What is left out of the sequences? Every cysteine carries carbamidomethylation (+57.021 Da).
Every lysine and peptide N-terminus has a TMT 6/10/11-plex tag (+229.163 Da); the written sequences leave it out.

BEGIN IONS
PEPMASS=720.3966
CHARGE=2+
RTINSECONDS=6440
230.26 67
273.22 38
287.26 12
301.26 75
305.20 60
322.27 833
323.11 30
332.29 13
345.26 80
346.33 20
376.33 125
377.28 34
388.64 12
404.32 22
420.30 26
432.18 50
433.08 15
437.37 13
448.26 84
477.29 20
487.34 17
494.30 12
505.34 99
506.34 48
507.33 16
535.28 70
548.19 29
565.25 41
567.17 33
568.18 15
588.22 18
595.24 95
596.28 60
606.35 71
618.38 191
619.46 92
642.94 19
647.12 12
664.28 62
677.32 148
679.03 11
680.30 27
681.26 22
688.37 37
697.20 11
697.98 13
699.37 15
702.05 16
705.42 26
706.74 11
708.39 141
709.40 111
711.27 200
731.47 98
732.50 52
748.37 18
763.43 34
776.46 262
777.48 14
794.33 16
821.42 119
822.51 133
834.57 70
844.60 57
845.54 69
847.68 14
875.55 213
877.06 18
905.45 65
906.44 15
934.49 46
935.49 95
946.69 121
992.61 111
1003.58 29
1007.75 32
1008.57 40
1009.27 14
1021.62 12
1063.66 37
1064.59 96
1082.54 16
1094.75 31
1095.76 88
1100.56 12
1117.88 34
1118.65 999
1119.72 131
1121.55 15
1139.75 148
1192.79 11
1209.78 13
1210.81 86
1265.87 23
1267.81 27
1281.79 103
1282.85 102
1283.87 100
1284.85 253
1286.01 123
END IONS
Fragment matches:
  322.27 y2
  494.30 y4
  565.25 y5
  763.43 y7
  834.57 y8
  905.45 y9
  992.61 y10
  1139.75 y11
  301.26 b1
  448.26 b2
  535.28 b3
  606.35 b4
  677.32 b5
  776.46 b6
  875.55 b7
  946.69 b8
  1003.58 b9
  1118.65 b10
  1265.87 b11
  305.20 y2-17
  273.22 a1
  711.27 precursor-18^2
  777.48 b6 13C
  906.44 y9 13C
  1119.72 b10 13C
Proposed sequence: AFSAAVVAGDFR, 0.99
Molecular formula: C63[13C]4H103N16[15N]O18
Theoretical neutral mass: 1438.7772 Da
Error: +1.0 ppm
Explained intensity: 51%
Protein's organism: Paratrimastix pyriformis
Precursor neutral mass: 1438.779 Da
Order taken from the database: none

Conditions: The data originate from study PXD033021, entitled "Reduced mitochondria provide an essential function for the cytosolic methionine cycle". Sample: Paratrimastix pyriformis. The protein sample was treated with trypsin for digestion. The fragmentation method was CID, and the measurements were made on Orbitrap Fusion. Fragment m/z values are accurate only to about 0.5.